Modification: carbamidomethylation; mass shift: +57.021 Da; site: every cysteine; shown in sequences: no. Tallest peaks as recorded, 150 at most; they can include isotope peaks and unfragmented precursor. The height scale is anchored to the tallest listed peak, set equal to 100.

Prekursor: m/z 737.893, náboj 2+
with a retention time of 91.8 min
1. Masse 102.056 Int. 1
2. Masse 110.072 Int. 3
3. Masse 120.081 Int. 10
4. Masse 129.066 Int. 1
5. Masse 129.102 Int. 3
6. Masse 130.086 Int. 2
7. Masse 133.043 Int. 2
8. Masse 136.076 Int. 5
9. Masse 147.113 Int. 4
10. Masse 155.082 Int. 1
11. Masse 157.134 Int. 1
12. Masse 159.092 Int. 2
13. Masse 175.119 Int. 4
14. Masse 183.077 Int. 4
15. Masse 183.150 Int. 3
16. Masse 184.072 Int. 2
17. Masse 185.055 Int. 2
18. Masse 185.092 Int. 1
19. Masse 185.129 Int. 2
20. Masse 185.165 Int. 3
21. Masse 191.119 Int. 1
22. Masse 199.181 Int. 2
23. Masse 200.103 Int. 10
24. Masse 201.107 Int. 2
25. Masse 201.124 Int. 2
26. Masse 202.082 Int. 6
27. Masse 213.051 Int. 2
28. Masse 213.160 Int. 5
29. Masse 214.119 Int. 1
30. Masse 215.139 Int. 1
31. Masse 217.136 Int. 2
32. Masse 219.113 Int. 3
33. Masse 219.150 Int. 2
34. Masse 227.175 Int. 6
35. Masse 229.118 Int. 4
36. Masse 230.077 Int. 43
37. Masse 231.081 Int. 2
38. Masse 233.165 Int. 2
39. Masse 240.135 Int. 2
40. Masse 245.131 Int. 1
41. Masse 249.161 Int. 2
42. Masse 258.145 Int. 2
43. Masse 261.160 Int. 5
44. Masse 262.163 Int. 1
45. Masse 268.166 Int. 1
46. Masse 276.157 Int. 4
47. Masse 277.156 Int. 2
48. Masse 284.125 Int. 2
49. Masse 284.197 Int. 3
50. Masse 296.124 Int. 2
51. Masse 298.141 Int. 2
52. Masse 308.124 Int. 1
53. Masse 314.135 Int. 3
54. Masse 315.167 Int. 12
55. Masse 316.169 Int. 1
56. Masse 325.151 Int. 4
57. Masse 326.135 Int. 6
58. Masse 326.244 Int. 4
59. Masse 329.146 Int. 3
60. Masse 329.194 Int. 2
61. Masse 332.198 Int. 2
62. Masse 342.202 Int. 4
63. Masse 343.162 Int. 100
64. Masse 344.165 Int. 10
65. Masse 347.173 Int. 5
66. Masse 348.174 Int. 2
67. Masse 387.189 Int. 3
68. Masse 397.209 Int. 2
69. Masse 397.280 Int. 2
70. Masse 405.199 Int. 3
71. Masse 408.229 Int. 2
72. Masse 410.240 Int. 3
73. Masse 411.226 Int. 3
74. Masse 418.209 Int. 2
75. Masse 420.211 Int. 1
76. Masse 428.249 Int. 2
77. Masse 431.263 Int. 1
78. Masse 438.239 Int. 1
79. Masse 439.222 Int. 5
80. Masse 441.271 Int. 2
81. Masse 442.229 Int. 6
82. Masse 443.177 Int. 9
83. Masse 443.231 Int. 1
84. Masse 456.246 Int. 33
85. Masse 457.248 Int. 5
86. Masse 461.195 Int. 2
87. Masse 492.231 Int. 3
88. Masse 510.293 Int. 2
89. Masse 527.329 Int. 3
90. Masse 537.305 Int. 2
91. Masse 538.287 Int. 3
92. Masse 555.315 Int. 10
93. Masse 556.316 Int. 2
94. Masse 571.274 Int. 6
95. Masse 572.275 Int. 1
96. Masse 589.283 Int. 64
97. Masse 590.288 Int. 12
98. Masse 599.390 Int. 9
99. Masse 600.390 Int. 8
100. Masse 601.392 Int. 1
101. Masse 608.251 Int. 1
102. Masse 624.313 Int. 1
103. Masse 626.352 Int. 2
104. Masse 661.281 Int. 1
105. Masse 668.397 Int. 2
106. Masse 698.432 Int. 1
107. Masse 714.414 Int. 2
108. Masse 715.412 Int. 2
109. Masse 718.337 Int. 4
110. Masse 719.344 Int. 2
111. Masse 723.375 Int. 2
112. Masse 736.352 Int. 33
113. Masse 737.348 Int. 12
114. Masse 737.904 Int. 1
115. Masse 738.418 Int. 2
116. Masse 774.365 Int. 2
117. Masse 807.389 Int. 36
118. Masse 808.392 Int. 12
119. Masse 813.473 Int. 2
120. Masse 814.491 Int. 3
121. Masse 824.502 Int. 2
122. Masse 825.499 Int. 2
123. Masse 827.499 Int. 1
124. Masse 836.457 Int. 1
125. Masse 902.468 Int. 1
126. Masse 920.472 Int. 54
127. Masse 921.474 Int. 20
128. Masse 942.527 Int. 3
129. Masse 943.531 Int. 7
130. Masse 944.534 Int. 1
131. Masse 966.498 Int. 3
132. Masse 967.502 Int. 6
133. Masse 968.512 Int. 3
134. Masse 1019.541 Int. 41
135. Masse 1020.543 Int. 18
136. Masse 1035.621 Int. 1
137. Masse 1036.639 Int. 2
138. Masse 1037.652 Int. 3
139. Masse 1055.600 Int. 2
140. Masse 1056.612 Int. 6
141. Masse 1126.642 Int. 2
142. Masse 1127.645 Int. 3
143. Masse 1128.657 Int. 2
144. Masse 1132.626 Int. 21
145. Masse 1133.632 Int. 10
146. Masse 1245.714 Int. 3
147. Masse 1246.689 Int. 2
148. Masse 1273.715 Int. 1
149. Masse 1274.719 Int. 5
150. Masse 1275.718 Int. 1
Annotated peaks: 147.113 (y1 +K) | 276.157 (y2 +E) | 405.199 (y3 +E) | 492.231 (y4 +S) | 589.283 (y5 +P) | 807.389 (y7 +AF) | 920.472 (y8 +I) | 1019.541 (y9 +V) | 1132.626 (y10 +L) | 1245.714 (y11 +L) | 230.077 (b2 +ND) | 343.162 (b3 +L) | 456.246 (b4 +L) | 555.315 (b5 +V) | 668.397 (b6 +I) | 129.102 (y1-H2O) | 130.086 (y1-NH3) | 258.145 (y2-H2O) | 387.189 (y3-H2O) | 571.274 (y5-H2O) | 718.337 (y6-H2O) | 902.468 (y8-H2O) | 213.051 (b2-NH3) | 325.151 (b3-H2O) | 326.135 (b3-NH3) | 438.239 (b4-H2O) | 439.222 (b4-NH3) | 537.305 (b5-H2O) | 538.287 (b5-NH3) | 202.082 (a2) | 315.167 (a3) | 428.249 (a4) | 157.134 (int(IA-CO)) | 185.092 (int(PS)) | 185.129 (int(IA)) | 185.165 (int(LV-CO)) | 191.119 (int(AF-CO)) | 199.181 (int(LL-CO)) | 201.124 (int(DL-CO)) | 213.160 (int(LV)) | 217.136 (int(FP-CO)) | 219.113 (int(AF)) | 227.175 (int(LL)) | 229.118 (int(DL)) | 245.131 (int(FP)) | 284.197 (int(VIA)) | 296.124 (int(PSE-H2O)) | 314.135 (int(PSE)) | 326.244 (int(LLV)) | 332.198 (int(IAF)) | 342.202 (int(DLL)) | 397.280 (int(LVIA)) | 431.263 (int(VIAF)) | 441.271 (int(DLLV)) | 443.177 (int(PSEE)) | 102.056 (immonium E) | 120.081 (immonium F) | 231.081 (b2 isotope) | 316.169 (a3 isotope) | 344.165 (b3 isotope) | 457.248 (b4 isotope) | 556.316 (b5 isotope) | 572.275 (y5-H2O isotope) | 590.288 (y5 isotope) | 719.344 (y6-H2O isotope) | 808.392 (y7 isotope) | 921.474 (y8 isotope) | 1020.543 (y9 isotope) | 1133.632 (y10 isotope)
Potential peptides: {"NDLLVIAFPSEEK": "very high, 99%"}
PTMs: none; Calculated monoisotopic mass: 1473.7715 Da; Matched intensity: 73%; Bonds covered: 10 of 12; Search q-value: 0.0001; Source protein: DUF1269 domain-containing protein (EHO51_04960, A0A3G8M4A7); Observed mass: 1473.771 Da; Order taken from the database: N1-D2, A7-F8

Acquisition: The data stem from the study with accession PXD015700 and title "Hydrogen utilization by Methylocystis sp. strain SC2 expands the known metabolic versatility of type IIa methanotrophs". Sample from Methylocystis hydrogenophila. Recorded for this sample: strain: SC2; material: cells. Proteolytic enzyme: trypsin. Data acquired on Q Exactive.